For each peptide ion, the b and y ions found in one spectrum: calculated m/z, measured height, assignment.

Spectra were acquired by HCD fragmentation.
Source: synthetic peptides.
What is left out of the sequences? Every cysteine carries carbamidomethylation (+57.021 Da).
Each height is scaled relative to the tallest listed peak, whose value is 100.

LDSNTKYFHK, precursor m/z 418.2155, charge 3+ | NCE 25
969.47  1 (b8), 937.49  1 (y7), 823.45  2 (y6), 822.40  1 (b7),
594.30  6 (y4), 570.28  100 (y9(2+)), 553.77  1 (b9(2+)), 512.76  38 (y8(2+)),
469.25  5 (y7(2+)), 431.24  2 (y3), 430.19  1 (b4), 361.70  1 (y5(2+)),
330.17  1 (b6(2+)), 316.15  1 (b3), 297.66  1 (y4(2+)), 284.17  4 (y2),
229.12  8 (b2), 147.11  13 (y1)

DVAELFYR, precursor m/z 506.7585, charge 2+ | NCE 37
798.41  100 (y6), 727.38  35 (y5), 598.33  53 (y4), 485.25  25 (y3),
415.18  2 (b4), 338.18  12 (y2), 286.14  9 (b3), 215.10  49 (b2),
175.12  25 (y1)

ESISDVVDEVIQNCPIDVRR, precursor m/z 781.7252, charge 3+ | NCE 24
1107.56  7 (y19(2+)), 1064.05  18 (y18(2+)), 1007.50  93 (y17(2+)), 963.99  38 (y16(2+)),
906.48  37 (y15(2+)), 856.94  100 (y14(2+)), 807.41  56 (y13(2+)), 749.89  12 (y12(2+)),
685.37  13 (y11(2+)), 635.84  12 (y10(2+)), 579.30  7 (y9(2+)), 515.27  6 (y8(2+)),
430.29  5 (y3), 417.20  3 (b4), 330.17  5 (b3), 217.08  12 (b2),
175.12  5 (y1)

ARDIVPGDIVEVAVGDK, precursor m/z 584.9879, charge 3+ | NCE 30
937.51  38 (b9), 929.53  7 (y9), 824.43  100 (b8), 816.45  51 (y8),
717.38  63 (y7), 709.40  8 (b7), 599.82  17 (y12(2+)), 588.34  37 (y6),
555.32  73 (b5), 489.27  25 (y5), 469.26  13 (b9(2+)), 456.26  14 (b4),
418.23  21 (y4), 412.72  14 (b8(2+)), 408.73  8 (y8(2+)), 319.16  23 (y3),
147.11  22 (y1)

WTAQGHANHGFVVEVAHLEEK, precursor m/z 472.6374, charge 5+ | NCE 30
1053.56  48 (y9), 954.49  70 (y8), 908.46  8 (y16(2+)), 825.45  68 (y7),
726.38  100 (y6), 678.86  12 (y12(2+)), 655.34  93 (y5), 650.35  24 (y11(2+)),
624.98  36 (y17(3+)), 604.27  9 (b11(2+)), 576.82  46 (y10(2+)), 530.74  22 (b10(2+)),
527.28  65 (y9(2+)), 518.28  83 (y4), 477.75  25 (y8(2+)), 413.23  45 (y7(2+)),
405.20  29 (y3), 363.69  38 (y6(2+)), 328.17  75 (y5(2+)), 288.13  8 (b2),
276.16  71 (y2), 147.11  62 (y1)